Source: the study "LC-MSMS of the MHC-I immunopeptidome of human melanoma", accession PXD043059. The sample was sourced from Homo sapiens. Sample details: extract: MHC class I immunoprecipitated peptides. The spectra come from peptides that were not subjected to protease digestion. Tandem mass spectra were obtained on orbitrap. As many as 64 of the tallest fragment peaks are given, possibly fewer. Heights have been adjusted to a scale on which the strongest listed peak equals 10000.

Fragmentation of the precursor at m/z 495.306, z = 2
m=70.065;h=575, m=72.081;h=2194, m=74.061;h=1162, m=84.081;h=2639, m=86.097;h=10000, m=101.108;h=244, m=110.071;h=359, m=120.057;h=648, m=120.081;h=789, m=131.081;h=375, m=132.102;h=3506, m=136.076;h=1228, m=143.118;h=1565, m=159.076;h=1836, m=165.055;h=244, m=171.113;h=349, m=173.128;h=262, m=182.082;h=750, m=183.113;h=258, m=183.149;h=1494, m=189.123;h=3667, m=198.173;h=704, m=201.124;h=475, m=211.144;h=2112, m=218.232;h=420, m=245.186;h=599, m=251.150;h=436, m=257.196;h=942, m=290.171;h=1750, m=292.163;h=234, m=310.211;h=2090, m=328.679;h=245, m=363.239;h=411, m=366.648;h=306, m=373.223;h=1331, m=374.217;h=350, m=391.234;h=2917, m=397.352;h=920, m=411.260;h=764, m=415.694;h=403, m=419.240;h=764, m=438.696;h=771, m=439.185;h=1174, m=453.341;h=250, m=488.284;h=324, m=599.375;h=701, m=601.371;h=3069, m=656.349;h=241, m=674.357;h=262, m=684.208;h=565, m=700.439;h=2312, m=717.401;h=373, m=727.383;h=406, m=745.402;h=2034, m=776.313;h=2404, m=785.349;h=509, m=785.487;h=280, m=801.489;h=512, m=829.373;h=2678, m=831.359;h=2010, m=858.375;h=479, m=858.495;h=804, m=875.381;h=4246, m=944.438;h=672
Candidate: KYVPLVTGL
How sure: 0.99
Modified residues: none
Molecular formula: C48H80N10O12
Calculated mass: 988.5957 Da
Explained intensity: 61%
Cleavages seen: 7 of 8
Protein match: F-box only protein 38 (FBXO38, Q6PIJ6)
Position in protein: 250-258
Organism: Homo sapiens
Measured neutral mass: 988.597 Da
Residues whose order the peaks leave open: K1-Y2
Identified fragments: 70.065: immonium P | 72.081: immonium V | 74.061: immonium T | 84.081: immonium K-NH3 | 86.097: immonium L/I | 101.108: a1 | 131.081: TG-CO internal | 132.102: y1 | 136.076: immonium Y | 159.076: TG internal | 171.113: y2-H2O | 173.128: VT-CO internal | 183.113: VT-H2O internal | 183.149: PL-CO internal | 189.123: y2 | 201.124: VT internal | 211.144: PL internal | 290.171: y3 | 292.163: b2 | 310.211: VPL internal | 363.239: a3 | 373.223: b3-H2O | 391.234: b3 | 411.260: PLVT internal | 488.284: b4 | 599.375: y6 | 601.371: b5 | 700.439: b6 | 801.489: b7